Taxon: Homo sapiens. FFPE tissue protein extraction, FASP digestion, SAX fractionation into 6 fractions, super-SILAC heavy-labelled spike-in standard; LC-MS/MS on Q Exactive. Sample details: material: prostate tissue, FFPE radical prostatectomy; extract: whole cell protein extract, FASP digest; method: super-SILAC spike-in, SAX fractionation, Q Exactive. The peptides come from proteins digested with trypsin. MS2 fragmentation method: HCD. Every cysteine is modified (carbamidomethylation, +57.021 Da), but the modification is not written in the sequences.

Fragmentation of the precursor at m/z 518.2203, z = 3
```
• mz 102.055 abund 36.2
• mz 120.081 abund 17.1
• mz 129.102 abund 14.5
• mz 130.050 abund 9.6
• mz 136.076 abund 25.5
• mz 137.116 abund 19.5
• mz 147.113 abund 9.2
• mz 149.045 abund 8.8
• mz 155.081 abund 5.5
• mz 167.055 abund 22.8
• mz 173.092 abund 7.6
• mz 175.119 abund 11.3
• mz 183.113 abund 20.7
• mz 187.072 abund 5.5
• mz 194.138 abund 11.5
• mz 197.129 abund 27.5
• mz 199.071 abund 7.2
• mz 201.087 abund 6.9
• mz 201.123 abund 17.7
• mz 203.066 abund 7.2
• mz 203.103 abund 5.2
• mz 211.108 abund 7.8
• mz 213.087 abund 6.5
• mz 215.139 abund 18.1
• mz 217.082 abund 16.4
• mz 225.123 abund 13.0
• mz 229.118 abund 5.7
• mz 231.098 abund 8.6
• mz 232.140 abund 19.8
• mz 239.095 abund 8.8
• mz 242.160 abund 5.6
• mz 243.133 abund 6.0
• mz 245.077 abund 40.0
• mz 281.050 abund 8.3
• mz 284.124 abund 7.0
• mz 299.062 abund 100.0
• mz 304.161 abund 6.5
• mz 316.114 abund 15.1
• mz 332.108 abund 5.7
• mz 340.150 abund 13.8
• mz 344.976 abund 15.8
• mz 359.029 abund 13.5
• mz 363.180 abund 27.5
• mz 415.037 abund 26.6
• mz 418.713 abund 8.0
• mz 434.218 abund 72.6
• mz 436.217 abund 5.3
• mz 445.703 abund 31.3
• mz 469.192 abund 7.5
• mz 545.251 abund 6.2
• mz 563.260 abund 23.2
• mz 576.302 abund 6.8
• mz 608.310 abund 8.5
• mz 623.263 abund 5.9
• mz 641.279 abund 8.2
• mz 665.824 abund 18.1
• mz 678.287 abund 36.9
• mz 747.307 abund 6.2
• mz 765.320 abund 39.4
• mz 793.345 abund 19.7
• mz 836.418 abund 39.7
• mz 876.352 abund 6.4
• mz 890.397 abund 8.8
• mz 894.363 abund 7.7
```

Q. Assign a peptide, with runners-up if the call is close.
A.
1. ELDEATESN[Deamidated]EAMGR [firm]

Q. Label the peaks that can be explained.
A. a1 102.055; y1 175.119; a2 215.139; b2-H2O 225.123; y2 232.140; b2 243.133; internal DEA 316.114; internal ESN[Deamidated] 332.108; b3-H2O 340.150; y3 363.180; y4 434.218; b4-H2O 469.192; y5-H2O 545.251; y5 563.260; b6-H2O 641.279; y6 678.287; y7-H2O 747.307; y7 765.320; y8-H2O 876.352; y8 894.363

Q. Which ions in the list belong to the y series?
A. y1, y2, y3, y4, y5, y6, y7 and y8.

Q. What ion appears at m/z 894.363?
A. That's y8 at m/z 894.363, in other words the last 8 residues (ESNEAMGR), charge 1+.